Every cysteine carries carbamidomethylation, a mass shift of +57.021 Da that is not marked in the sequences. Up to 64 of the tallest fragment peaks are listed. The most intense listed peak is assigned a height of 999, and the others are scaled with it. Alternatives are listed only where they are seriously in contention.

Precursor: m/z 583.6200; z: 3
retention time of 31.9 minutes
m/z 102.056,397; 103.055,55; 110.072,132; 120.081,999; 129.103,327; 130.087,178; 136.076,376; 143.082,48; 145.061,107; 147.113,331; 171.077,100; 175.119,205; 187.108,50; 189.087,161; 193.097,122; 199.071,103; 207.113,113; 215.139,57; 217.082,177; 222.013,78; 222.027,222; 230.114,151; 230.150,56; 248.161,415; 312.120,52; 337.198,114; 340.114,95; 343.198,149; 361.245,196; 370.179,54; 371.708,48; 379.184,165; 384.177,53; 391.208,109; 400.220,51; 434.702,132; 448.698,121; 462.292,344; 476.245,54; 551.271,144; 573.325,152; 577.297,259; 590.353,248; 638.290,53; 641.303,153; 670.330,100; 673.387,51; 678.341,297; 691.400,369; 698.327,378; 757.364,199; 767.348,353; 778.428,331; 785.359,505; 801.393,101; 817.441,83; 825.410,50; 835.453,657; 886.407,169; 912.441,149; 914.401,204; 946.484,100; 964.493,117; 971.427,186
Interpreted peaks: 102.056 immonium E, 120.081 immonium F, 129.103 y1-H2O, 130.087 y1-NH3, 136.076 immonium Y, 145.061 internal SG, 147.113 y1, 171.077 internal ST-H2O, 189.087 internal ST, 199.071 internal SE-H2O, 207.113 a2, 215.139 internal TL, 217.082 internal SE, 230.114 internal TQ, 230.150 y2-H2O, 248.161 y2, 337.198 y6-H2O 2+, 343.198 internal QTL, 361.245 y3, 384.177 b7-H2O 2+, 391.208 b3, 448.698 b8-H2O 2+, 462.292 y4, 573.325 y5-NH3, 590.353 y5, 641.303 b5, 670.330 a6, 673.387 y6-H2O, 691.400 y6, 698.327 b6, 757.364 a7, 767.348 b7-H2O, 778.428 y7, 785.359 b7, 801.393 y15 2+, 817.441 y8-H2O, 835.453 y8, 886.407 a8, 914.401 b8, 946.484 y9-H2O, 964.493 y9, 971.427 b9
First choice: FSRYSGSEGSTQTLTK
Estimated confidence: 99%
Modifications: none
Monoisotopic mass: 1747.8377 Da
Bonds covered: 13 of 15
From protein: Protein S100-P (S100P, P25815)
Residues: 15-30
Protein's organism: Homo sapiens
Neutral mass: 1747.838 Da
Order not shown by the fragments: S2-R3, Y4-S5

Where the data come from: The sample material stems from Homo sapiens. Conditions of this sample: material: bladder tissue; method: LC-MS/MS, Q Exactive HF. The method of fragmentation was HCD.